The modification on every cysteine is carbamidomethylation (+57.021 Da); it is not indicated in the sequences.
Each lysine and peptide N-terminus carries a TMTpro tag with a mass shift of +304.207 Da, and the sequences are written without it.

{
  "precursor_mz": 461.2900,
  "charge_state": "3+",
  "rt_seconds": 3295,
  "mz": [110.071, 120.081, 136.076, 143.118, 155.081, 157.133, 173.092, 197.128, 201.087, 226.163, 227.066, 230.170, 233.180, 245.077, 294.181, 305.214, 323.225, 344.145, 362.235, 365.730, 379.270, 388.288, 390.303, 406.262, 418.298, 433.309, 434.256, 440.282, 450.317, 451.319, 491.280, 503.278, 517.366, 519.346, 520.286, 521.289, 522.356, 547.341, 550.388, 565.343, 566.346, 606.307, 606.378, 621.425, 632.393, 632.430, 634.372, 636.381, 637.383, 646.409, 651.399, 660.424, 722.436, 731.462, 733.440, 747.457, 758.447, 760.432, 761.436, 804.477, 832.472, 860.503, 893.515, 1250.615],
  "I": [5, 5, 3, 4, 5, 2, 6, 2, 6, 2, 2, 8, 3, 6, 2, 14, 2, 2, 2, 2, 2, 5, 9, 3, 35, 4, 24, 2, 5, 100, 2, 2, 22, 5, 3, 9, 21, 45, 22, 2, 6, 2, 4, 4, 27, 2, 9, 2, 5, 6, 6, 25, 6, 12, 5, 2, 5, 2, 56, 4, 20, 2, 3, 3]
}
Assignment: IVDEAVK (80%); or IVEDAVK (15%)
Another sequence also explains some of the peaks.
Fragment ions for the first candidate: 173.092 (int. EA-CO), 201.087 (int. EA), 226.163 (y1 2+), 227.066 (int. DE-H2O), 245.077 (int. DE), 305.214 (tag ion), 344.145 (int. VDE), 390.303 (a1), 418.298 (b1), 433.309 (y1-H2O), 451.319 (y1), 517.366 (b2), 550.388 (y2), 621.425 (y3), 632.393 (b3), 733.440 (y4-NH3), 761.436 (b4), 804.477 (a5), 832.472 (b5)
Looks chimeric with: ELLAEAK [z=3] - 522.356 (y2), 547.341 (b2), 651.399 (y3), 660.424 (b3), 722.436 (y4), 731.462 (b4), 860.503 (b5)

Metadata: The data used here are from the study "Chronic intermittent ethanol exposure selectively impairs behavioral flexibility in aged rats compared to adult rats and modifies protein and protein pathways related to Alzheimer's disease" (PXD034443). The analysed material came from Rattus norvegicus. Sample conditions: material: hippocampus; time: young adult (8 weeks old at start); tmt mix: ethanol gavage and water gavage rats; fraction: 24. Digestion enzyme: trypsin. Mass spectrometer used: Q Exactive HF.